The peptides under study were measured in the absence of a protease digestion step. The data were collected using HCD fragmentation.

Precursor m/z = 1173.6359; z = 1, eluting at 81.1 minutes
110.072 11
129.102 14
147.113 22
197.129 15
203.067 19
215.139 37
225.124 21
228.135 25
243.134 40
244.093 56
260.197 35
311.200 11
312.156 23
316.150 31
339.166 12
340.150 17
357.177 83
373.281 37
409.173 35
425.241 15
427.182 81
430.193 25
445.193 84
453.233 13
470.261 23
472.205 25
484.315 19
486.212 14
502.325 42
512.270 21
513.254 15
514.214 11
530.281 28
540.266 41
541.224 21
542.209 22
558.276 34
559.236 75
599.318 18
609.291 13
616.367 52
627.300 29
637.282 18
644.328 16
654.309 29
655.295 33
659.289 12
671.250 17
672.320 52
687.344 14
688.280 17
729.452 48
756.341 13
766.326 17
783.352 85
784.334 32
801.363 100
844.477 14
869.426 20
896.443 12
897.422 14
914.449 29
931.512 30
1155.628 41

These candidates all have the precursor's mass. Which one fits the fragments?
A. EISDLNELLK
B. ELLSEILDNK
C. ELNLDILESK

A. Totals of matched b and y ions: 14 for A, 3 for B and 5 for C.

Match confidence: very strong
Assignments: 129.102 is y1-18; 147.113 is y1; 203.067 is int. SD; 215.139 is a2; 228.135 is int. LN; 243.134 is b2; 244.093 is int. NE; 260.197 is y2; 316.150 is int. ISD; 339.166 is int. LNE-18; 357.177 is int. LNE; 373.281 is y3; 430.193 is int. SDLN; 445.193 is b4; 470.261 is int. LNEL; 472.205 is int. DLNE; 484.315 is y4-18; 502.325 is y4; 530.281 is a5; 540.266 is b5-18; 558.276 is b5; 616.367 is y5; 644.328 is a6; 654.309 is b6-18; 655.295 is b6-17; 672.320 is b6; 729.452 is y6; 783.352 is b7-18; 784.334 is b7-17; 801.363 is b7; 844.477 is y7; 896.443 is b8-18; 897.422 is b8-17; 914.449 is b8; 931.512 is y8; 1155.628 is prec-18